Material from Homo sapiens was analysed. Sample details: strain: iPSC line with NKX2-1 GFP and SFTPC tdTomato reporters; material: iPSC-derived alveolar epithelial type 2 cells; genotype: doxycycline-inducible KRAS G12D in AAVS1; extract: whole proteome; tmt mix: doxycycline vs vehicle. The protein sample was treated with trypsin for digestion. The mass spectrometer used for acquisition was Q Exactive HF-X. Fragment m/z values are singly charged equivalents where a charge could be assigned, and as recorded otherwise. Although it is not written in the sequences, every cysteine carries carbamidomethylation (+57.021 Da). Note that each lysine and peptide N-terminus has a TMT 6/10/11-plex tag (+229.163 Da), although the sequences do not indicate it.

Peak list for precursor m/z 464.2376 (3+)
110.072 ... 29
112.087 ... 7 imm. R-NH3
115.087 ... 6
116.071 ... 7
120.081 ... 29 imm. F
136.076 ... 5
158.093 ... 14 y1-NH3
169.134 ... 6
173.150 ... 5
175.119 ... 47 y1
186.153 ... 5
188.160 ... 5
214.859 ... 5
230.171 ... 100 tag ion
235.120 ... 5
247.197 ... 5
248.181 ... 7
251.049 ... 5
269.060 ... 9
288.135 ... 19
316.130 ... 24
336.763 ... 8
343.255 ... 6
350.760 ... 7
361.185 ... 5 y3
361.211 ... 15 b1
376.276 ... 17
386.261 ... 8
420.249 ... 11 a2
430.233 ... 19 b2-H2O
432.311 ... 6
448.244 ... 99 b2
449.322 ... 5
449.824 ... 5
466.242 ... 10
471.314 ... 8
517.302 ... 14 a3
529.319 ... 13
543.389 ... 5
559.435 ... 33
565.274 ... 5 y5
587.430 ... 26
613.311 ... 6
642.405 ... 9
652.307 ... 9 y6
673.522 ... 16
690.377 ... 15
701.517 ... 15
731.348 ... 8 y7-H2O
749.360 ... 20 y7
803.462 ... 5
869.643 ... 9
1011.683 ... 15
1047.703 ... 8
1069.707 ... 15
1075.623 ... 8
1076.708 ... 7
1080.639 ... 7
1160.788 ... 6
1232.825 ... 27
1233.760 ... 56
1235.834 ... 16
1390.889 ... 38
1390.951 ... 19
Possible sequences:
  MSPPPSGFGER (99%)
PTMs: only the fixed ones
Calculated mass: 1389.6914 Da
Precursor mass error: -0.3 ppm
Matched intensity: 40%
From protein: Isoform 2 of Ribonucleoprotein PTB-binding 1 (RAVER1, Q8IY67-2)
Species: Homo sapiens
Order not fixed by the main ion series: G7-F8, G9-E10